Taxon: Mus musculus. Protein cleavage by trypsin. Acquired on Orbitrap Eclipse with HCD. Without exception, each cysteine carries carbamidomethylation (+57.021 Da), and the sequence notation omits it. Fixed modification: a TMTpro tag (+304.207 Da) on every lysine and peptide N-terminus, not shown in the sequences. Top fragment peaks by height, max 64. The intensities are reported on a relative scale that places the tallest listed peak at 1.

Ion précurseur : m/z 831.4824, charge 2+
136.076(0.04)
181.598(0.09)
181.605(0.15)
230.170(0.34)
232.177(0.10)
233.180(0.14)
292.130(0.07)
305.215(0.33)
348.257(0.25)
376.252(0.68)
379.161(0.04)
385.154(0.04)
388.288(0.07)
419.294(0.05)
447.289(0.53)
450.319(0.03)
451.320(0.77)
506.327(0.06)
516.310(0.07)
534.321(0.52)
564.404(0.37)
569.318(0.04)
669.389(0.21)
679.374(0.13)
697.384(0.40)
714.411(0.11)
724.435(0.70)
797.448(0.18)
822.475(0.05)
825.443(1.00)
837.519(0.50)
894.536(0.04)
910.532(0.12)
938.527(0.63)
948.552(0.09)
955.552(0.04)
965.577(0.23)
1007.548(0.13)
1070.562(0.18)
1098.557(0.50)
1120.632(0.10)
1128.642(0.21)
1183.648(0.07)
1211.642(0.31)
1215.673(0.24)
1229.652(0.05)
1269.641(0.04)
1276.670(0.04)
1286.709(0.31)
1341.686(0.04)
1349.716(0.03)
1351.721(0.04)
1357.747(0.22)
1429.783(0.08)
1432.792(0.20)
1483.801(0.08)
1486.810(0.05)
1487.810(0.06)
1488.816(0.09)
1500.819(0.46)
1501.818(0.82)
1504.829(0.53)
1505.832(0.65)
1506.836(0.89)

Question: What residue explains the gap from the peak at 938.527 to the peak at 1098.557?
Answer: For a gap of 160.030, the match is cysteine (C) with carbamidomethylation, with residue mass 160.031.

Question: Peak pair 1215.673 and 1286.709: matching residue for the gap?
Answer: Observed difference: 71.036. Matching residue: alanine (A). Residue mass: 71.037.

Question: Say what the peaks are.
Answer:
  451.320 y1 +K
  564.404 y2 +L
  724.435 y3 +C
  837.519 y4 +L
  965.577 y5 +Q
  1128.642 y6 +Y
  1215.673 y7 +S
  1286.709 y8 +A
  376.252 b1 +A
  447.289 b2 +A
  534.321 b3 +S
  697.384 b4 +Y
  825.443 b5 +Q
  938.527 b6 +L
  1098.557 b7 +C
  1211.642 b8 +L
  948.552 y5-NH3
  516.310 b3-H2O
  679.374 b4-H2O
  348.257 a1
  419.294 a2
  506.327 a3
  669.389 a4
  797.448 a5
  910.532 a6
  1070.562 a7
  1183.648 a8
  822.475 p-H2O++
  292.130 int YQ
  379.161 int SYQ
  136.076 imm(Y)
  305.215 whole tag

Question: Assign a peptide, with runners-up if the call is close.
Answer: AASYQLCLK
Probability correct: 0.99

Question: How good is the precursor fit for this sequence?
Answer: The expected m/z is 831.4807, making the error +2.1 ppm.